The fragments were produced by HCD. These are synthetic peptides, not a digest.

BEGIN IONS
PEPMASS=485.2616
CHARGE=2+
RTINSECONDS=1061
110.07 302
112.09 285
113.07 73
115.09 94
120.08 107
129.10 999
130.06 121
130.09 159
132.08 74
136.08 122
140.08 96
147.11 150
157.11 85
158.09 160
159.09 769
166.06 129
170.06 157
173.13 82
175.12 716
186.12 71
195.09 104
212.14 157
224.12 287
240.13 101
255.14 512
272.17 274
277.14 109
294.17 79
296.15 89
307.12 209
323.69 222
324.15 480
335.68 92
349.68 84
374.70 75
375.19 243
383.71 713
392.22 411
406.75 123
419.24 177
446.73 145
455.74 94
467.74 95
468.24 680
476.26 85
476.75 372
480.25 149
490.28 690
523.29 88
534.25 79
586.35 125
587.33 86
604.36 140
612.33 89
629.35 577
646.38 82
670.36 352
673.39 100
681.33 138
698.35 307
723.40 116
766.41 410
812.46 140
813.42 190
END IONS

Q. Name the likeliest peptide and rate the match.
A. WHRAFPR
Confidence in the match: 99%
Other candidates: nothing close

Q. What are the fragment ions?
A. 110.07 is imm. H | 112.09 is imm. R-NH3 | 120.08 is imm. F | 157.11 is y1-H2O | 158.09 is y1-NH3 | 159.09 is imm. W | 175.12 is y1 | 255.14 is y2-NH3 | 272.17 is y2 | 294.17 is int HR | 296.15 is a2 | 323.69 is y5(2+) | 324.15 is b2 | 349.68 is b5(2+) | 383.71 is y6-NH3(2+) | 392.22 is y6(2+) | 419.24 is y3 | 476.26 is parent-H2O(2+) | 476.75 is parent-NH3(2+) | 480.25 is b3 | 490.28 is y4 | 629.35 is y5-NH3 | 646.38 is y5 | 670.36 is a5 | 698.35 is b5 | 766.41 is y6-NH3